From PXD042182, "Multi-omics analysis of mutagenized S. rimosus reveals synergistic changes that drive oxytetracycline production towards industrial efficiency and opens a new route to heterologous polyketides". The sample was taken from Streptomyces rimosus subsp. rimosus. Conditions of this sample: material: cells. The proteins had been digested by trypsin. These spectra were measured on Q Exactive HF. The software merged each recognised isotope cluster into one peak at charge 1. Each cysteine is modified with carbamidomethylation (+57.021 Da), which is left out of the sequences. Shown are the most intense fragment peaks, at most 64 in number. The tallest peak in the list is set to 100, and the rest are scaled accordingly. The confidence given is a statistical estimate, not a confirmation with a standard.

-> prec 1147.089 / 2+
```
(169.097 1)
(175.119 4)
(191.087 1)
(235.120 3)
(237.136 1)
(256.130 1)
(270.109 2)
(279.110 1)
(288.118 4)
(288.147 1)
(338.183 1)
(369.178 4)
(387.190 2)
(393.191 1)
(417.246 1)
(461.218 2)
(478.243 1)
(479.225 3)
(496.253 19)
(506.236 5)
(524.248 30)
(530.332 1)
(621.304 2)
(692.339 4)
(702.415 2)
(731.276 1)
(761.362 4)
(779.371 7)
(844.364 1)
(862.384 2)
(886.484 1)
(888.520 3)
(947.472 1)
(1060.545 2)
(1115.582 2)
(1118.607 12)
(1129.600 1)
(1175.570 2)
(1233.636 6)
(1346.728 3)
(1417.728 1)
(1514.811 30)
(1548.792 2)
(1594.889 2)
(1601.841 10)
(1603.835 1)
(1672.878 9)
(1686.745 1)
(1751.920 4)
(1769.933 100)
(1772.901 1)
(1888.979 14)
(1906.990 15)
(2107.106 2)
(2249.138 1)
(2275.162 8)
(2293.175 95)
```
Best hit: GETVHPASPAIDTESVTALLER
Probability: 0.99
Share of listed intensity explained: 92%; Bonds covered: 15 of 21; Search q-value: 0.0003; Protein: (2E,6E)-farnesyl diphosphate synthase (SRIMR7_05800, A0ABY3YV57); Order not shown by the fragments: G1-E2, P9-A10, T13-E14, S15-V16, T17-A18, L20-E21
Fragment annotation: {"1769.933": "y17", "2293.175": "p", "1514.811": "y14", "524.248": "b5", "496.253": "a5", "1906.990": "y18", "1888.979": "y18-H2O", "1118.607": "y10", "1601.841": "y15", "1672.878": "y16", "779.371": "b8", "1233.636": "y11", "506.236": "b5-H2O", "288.118": "b3", "761.362": "b8-H2O", "175.119": "y1", "369.178": "b4-H2O", "1751.920": "y17-H2O", "692.339": "b7", "235.120": "int(HP)", "1346.728": "y12", "888.520": "y8", "270.109": "b3-H2O", "2107.106": "y20", "702.415": "y6", "387.190": "b4", "1175.570": "b12", "1060.545": "b11", "621.304": "b6", "256.130": "int(PAS)", "338.183": "int(TVH)", "169.097": "int(PA)", "530.332": "y4", "237.136": "int(VH)", "417.246": "y3", "393.191": "int(HPAS)"}